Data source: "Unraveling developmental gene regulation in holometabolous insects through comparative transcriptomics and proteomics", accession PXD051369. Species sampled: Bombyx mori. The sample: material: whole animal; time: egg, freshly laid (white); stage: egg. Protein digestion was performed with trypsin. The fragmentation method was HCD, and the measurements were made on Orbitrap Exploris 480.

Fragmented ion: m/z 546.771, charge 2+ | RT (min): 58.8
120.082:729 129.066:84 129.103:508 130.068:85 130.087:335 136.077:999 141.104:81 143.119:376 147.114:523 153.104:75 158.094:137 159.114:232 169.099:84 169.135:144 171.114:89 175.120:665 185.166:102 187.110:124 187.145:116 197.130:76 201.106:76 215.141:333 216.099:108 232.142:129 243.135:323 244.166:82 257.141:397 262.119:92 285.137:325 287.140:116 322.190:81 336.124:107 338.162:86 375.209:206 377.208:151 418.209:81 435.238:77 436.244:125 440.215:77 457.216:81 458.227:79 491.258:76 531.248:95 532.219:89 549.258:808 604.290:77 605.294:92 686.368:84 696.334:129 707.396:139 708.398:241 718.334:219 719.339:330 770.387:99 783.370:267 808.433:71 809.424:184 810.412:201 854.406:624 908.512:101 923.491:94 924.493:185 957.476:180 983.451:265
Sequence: HFATFNPMK (very high)
Elemental formula: C51H73N13O12S | Bond coverage: 5 of 8 | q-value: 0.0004 | Precursor neutral mass: 1091.527 Da
Fragment matches:
120.082 729 imm(F)
129.066 84 none
129.103 508 y1-18
130.068 85 none
130.087 335 y1-17
136.077 999 none
141.104 81 none
143.119 376 none
147.114 523 y1
153.104 75 none
158.094 137 none
159.114 232 none
169.099 84 none
169.135 144 none
171.114 89 none
175.120 665 none
185.166 102 none
187.110 124 none
187.145 116 none
197.130 76 none
201.106 76 none
215.141 333 none
216.099 108 none
232.142 129 none
243.135 323 none
244.166 82 none
257.141 397 a2
262.119 92 none
285.137 325 b2
287.140 116 none
322.190 81 none
336.124 107 none
338.162 86 b3-18
375.209 206 y3
377.208 151 none
418.209 81 none
435.238 77 none
436.244 125 none
440.215 77 none
457.216 81 b4
458.227 79 none
491.258 76 none
531.248 95 none
532.219 89 none
549.258 808 none
604.290 77 b5
605.294 92 none
686.368 84 none
696.334 129 none
707.396 139 none
708.398 241 none
718.334 219 b6
719.339 330 none
770.387 99 none
783.370 267 none
808.433 71 none
809.424 184 none
810.412 201 none
854.406 624 none
908.512 101 none
923.491 94 none
924.493 185 none
957.476 180 none
983.451 265 none